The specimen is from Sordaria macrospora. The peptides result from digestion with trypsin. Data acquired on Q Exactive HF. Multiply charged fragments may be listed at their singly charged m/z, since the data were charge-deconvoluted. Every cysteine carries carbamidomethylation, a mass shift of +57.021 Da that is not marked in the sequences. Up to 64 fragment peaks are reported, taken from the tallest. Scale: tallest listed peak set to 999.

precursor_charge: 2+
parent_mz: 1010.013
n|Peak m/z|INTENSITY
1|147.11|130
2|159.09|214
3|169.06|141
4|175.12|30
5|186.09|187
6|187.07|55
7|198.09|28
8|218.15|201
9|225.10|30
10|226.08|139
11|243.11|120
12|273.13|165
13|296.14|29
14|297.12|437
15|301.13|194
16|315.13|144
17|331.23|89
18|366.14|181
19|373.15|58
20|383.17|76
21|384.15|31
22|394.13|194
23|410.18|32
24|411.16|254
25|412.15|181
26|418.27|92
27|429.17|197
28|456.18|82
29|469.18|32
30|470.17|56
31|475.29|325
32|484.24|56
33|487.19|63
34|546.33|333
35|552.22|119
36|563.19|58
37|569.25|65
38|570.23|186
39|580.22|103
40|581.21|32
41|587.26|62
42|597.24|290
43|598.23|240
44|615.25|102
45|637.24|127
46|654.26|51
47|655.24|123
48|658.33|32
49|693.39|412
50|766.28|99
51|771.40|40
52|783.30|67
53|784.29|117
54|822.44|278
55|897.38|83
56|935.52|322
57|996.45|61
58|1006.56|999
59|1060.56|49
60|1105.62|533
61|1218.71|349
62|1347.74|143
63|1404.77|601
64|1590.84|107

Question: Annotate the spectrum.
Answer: [(147.11, "y1+"), (159.09, "immonium W"), (169.06, "b2-H2O+"), (186.09, "int(GQ)"), (187.07, "b2+"), (218.15, "y2+"), (243.11, "int(QN)"), (273.13, "int(NW-CO)"), (297.12, "b3-H2O+"), (301.13, "int(NW)"), (315.13, "b3+"), (331.23, "y3+"), (373.15, "int(WGE)"), (411.16, "b4-H2O+"), (412.15, "b4-NH3+"), (418.27, "y4+"), (429.17, "b4+"), (475.29, "y5+"), (487.19, "int(NWGE)"), (546.33, "y6+"), (587.26, "a5+"), (597.24, "b5-H2O+"), (598.23, "b5-NH3+"), (615.25, "b5+"), (654.26, "b6-H2O+"), (655.24, "b6-NH3+"), (693.39, "y7+"), (783.30, "b7-H2O+"), (784.29, "b7-NH3+"), (822.44, "y8+"), (897.38, "b8-NH3+"), (935.52, "y9+"), (996.45, "b9-NH3+"), (1006.56, "y10+"), (1105.62, "y11+"), (1218.71, "y12+"), (1347.74, "y13+"), (1404.77, "y14+"), (1590.84, "y15+")]

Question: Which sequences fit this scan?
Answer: EGQNWGELVALEFAGSLAK
Est. probability: 0.99
Next best: none

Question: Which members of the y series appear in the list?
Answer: y1, y2, y3, y4, y5, y6, y7, y8, y9, y10, y11, y12, y13, y14 and y15.

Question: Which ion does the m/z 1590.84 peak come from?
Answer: The peak at m/z 1590.84 is y15+: the last 15 residues (WGELVALEFAGSLAK), charge 1+.

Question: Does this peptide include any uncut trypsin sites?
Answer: None.